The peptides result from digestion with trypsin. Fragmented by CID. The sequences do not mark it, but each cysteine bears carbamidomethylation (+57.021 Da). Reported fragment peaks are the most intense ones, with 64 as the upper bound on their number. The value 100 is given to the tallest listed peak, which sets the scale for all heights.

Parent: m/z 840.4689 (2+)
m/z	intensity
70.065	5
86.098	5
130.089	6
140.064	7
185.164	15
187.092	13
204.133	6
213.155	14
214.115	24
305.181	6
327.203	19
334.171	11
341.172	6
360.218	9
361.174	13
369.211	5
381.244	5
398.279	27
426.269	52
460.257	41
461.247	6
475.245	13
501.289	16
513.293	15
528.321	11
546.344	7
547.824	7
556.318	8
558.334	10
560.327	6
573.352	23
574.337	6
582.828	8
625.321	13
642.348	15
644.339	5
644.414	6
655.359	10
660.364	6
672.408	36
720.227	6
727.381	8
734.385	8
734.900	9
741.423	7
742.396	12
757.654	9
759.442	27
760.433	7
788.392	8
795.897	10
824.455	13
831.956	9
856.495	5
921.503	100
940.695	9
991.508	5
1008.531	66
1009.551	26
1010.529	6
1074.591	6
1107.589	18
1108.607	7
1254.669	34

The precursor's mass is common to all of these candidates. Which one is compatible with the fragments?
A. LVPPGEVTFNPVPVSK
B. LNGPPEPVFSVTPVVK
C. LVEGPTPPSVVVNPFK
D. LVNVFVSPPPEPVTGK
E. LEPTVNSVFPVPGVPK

Option D, LVNVFVSPPPEPVTGK. b and y ions matched to peaks: 1 for A, 0 for B, 1 for C, 14 for D and 0 for E.

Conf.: confident, 99%
Peak labels: y2 (204.133) | y3 (305.181) | y8 (824.455) | y9 (921.503) | y9++ (461.247) | y10 (1008.531) | y11 (1107.589) | y12 (1254.669) | y14++ (734.385) | b3 (327.203) | b4 (426.269) | b6 (672.408) | b7 (759.442) | b8 (856.495) | y10-NH3 (991.508) | b5-NH3 (556.318) | b7-H2O (741.423) | a2 (185.164) | a6 (644.414) | precursor-NH3++ (831.956) | internal VNVF (460.257) | imm(P) (70.065) | imm(L/I) (86.098)